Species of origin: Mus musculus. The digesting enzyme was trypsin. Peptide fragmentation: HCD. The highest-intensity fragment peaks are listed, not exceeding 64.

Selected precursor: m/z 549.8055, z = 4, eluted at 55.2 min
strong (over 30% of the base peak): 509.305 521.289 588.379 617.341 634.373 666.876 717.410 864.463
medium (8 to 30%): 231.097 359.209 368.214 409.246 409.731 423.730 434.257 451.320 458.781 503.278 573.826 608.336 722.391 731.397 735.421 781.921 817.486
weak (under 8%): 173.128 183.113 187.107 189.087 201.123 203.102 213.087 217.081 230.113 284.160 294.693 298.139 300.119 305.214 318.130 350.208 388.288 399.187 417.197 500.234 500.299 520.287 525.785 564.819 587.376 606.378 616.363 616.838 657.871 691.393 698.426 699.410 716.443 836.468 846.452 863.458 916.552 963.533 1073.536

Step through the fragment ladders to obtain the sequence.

Precursor (4+) at m/z 549.8055: neutral mass 2195.193 Da.

y-ion ladder, read starting at the C-terminus, from H2O plus a proton (19.018):
y1 451.320: +432.302 = K(+304.21)
y2 588.379: +137.059 = H
y3 716.443: +128.064 = Q
y4 817.486: +101.043 = T
y5 916.552: +99.066 = V
Going from the last y ion to the whole peptide (MH+): 1279.65 = a gap (residues unknown)

In the b series, reading runs from the N-terminus and begins at a proton (1.007):
b1 434.257: +433.250 = E with the terminal +304.21
b2 521.289: +87.032 = S
b3 634.373: +113.084 = L/I
b4 735.421: +101.048 = T
b5 864.463: +129.042 = E
b6 963.533: +99.070 = V

Given the precursor mass, the b ion at 963.533 and the y ion at 916.552 break bonds that are 317.12 apart: a gap that fits M + W (order open)

Result: [TMTpro]-ESLTEV(317.12 Da)VTQHK[TMTpro], incomplete where a mass is shown. Read L as L or I.

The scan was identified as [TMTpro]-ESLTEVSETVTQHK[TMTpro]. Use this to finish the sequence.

SET weighs 317.122, for the gap of 317.12.
The peptide's calculated mass is 2195.193 Da.

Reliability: 0.99
Ion assignments: 451.320 y1, 588.379 y2, 294.693 y2^2+, 716.443 y3, 817.486 y4, 409.246 y4^2+, 916.552 y5, 458.781 y5^2+, 509.305 y6^2+, 573.826 y7^2+, 617.341 y8^2+, 666.876 y9^2+, 731.397 y10^2+, 781.921 y11^2+, 434.257 b1, 521.289 b2, 634.373 b3, 735.421 b4, 864.463 b5, 963.533 b6, 698.426 y3-18, 699.410 y3-17, 350.208 y3-17^2+, 500.299 y6-18^2+, 564.819 y7-18^2+, 608.336 y8-18^2+, 657.871 y9-18^2+, 722.391 y10-18^2+, 503.278 b2-18, 616.363 b3-18, 717.410 b4-18, 846.452 b5-18, 606.378 a3, 836.468 a5, 173.128 int. SL-28, 183.113 int. SL-18, 187.107 int. VS, 189.087 int. SE-28, 201.123 int. SL, 203.102 int. TE-28, 213.087 int. TE-18, 217.081 int. SE, 230.113 int. TQ, 231.097 int. TE, 300.119 int. SET-18, 318.130 int. SET, 417.197 int. TEVS, 305.214 whole tag